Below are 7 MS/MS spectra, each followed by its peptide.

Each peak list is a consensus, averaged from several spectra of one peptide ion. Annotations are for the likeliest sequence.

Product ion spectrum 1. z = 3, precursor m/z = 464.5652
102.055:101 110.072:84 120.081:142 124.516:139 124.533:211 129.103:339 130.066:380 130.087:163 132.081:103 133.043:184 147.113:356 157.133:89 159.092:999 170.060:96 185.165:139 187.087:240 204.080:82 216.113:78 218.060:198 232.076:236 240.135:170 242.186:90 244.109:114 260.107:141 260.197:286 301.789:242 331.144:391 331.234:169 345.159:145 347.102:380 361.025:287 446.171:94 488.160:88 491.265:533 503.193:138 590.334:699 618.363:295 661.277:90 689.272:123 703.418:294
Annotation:
Imm-E	102.055
y1-H2O	129.103
y1-NH3	130.087
a1	133.043
y1	147.113
Imm-W	159.092
int(C[Carbamidomethyl]A-CO)	204.080
int(GW-CO)	216.113
b2	218.060
int(C[Carbamidomethyl]A)	232.076
y2-H2O	242.186
int(GW)	244.109
int(VC[Carbamidomethyl])	260.107
y2	260.197
int(VC[Carbamidomethyl]A)	331.144
y3	331.234
int(C[Carbamidomethyl]AI)	345.159
b3	347.102
b4	446.171
y4	491.265
b5	503.193
y5	590.334
a6	661.277
b6	689.272
y6	703.418
Match: C[Carbamidomethyl]GEVGWLVC[Carbamidomethyl]AIK [0.99]

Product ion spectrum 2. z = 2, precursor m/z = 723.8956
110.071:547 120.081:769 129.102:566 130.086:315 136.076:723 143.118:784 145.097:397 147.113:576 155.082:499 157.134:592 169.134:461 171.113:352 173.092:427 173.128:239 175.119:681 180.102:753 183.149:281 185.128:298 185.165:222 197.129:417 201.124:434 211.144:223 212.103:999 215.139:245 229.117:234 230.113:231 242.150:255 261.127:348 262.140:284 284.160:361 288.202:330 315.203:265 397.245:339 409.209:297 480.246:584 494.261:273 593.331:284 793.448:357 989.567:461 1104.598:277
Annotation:
Imm-F	120.081
y1-H2O	129.102
y1-NH3	130.086
a2	145.097
y1	147.113
b2-H2O	155.082
b2	173.092
b3-H2O	212.103
b3	230.113
y2	262.140
int(PVS)	284.160
int(PVSL)	397.245
y3	409.209
y4	480.246
y5	593.331
y7	793.448
y9	989.567
y10	1104.598
Match: ATGIDPVSLIAFDK [0.99]

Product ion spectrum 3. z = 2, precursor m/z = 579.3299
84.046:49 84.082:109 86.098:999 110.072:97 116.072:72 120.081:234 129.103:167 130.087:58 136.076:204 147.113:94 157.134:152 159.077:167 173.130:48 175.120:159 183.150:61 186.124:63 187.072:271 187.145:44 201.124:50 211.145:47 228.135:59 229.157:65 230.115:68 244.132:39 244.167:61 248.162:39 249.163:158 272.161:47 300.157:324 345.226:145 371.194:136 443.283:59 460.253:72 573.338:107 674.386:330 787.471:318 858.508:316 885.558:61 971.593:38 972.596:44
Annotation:
Imm-L/I	86.098
a2	159.077
y1	175.120
b2	187.072
a3	272.161
b3	300.157
y3	345.226
b4	371.194
y4	460.253
y5	573.338
y6	674.386
y7	787.471
y8	858.508
y9	971.593
y9 M+1	972.596
Match: DALALTLDAVR [0.99]

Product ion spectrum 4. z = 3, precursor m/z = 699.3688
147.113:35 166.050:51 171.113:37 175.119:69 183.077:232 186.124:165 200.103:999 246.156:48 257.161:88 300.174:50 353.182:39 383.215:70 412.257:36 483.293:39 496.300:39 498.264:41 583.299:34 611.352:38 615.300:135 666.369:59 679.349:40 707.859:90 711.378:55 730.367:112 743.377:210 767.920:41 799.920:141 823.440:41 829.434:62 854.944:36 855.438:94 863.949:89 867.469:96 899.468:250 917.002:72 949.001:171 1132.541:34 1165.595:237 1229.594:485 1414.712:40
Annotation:
int(VA)	171.113
y1	175.119
b2-NH3	183.077
int(GK)	186.124
b2	200.103
y2	246.156
int(AGK)	257.161
b4-NH3	353.182
y3	383.215
int(VAQI)	412.257
y4	496.300
b5	498.264
y11-CH4SO++	583.299
b6	611.352
y11++	615.300
y6-CH4SO	666.369
y12++	679.349
y13++	707.859
y14-CH4SO++	711.378
y6	730.367
y14++	743.377
y15-CH4SO++	767.920
y15++	799.920
y7	829.434
y16-H2O++	854.944
y16-NH3++	855.438
y16++	863.949
y17-CH4SO++	867.469
y17++	899.468
y18-CH4SO++	917.002
y18++	949.001
y10	1132.541
y11-CH4SO	1165.595
y11	1229.594
y13	1414.712
Match: AQVAQIAGKPSSEVSM[Oxidation]IHAR [0.99]

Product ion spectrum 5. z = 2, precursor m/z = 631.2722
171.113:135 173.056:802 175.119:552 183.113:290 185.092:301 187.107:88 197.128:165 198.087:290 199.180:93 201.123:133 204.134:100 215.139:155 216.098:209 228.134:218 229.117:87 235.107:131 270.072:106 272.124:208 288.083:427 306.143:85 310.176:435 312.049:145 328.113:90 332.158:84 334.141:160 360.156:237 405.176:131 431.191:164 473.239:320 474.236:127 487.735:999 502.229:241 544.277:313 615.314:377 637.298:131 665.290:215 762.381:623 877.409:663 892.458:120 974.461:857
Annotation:
b2	173.056
int(AY)	235.107
b3-H2O	270.072
b3	288.083
int(AAY)	306.143
y2	310.176
int(DPD)	328.113
int(DFA)	334.141
int(PDF)	360.156
int(DFAA)	405.176
int(PDFA)	431.191
y3	473.239
y3 M+1	474.236
y8++	487.735
int(PDFAA)	502.229
y4	544.277
y5	615.314
int(PDFAAY)	665.290
y6	762.381
y7	877.409
y8	974.461
Match: DGDPDFAAYYK [0.99]

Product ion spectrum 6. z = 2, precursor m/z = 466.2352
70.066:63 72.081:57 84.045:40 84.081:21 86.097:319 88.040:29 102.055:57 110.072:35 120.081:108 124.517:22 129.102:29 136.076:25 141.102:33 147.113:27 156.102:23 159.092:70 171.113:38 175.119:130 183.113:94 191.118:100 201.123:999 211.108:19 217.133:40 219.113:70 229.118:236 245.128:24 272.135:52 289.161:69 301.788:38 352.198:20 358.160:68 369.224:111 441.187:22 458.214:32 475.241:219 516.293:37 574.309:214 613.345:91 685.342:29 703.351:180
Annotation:
Imm-V	72.081
Imm-E-H2O	84.045
Imm-L/I	86.097
a1	88.040
Imm-E	102.055
Imm-W	159.092
y1	175.119
a2	201.123
b2-H2O	211.108
b2	229.118
y2-NH3	272.135
y2	289.161
b3	358.160
y3-NH3	458.214
y3	475.241
y4	574.309
y5-H2O	685.342
y5	703.351
Match: DLEVWNR [0.99]

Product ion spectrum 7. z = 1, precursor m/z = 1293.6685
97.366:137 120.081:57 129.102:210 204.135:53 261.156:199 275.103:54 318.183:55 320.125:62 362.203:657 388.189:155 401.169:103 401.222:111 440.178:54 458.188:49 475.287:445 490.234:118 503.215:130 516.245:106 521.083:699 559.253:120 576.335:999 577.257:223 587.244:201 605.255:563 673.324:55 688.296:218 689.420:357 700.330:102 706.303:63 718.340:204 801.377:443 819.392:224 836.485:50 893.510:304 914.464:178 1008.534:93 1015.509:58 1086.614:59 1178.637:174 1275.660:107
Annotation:
Imm-F	120.081
y1-H2O	129.102
y2	204.135
y3	261.156
int(GFI)	318.183
int(DGF)	320.125
y4	362.203
b4	401.169
b5	458.188
y5	475.287
y6	576.335
a6	577.257
b6-H2O	587.244
b6	605.255
y7	689.420
b7-H2O	700.330
b7	718.340
b8-H2O	801.377
b8	819.392
y8	836.485
y9	893.510
b9-H2O	914.464
y10	1008.534
b10-H2O	1015.509
y12	1178.637
precursor-H2O	1275.660
Match: DGLDGFITITGGK [0.99]

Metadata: Sample source (organism): Escherichia coli. The peptide ions were fragmented by HCD.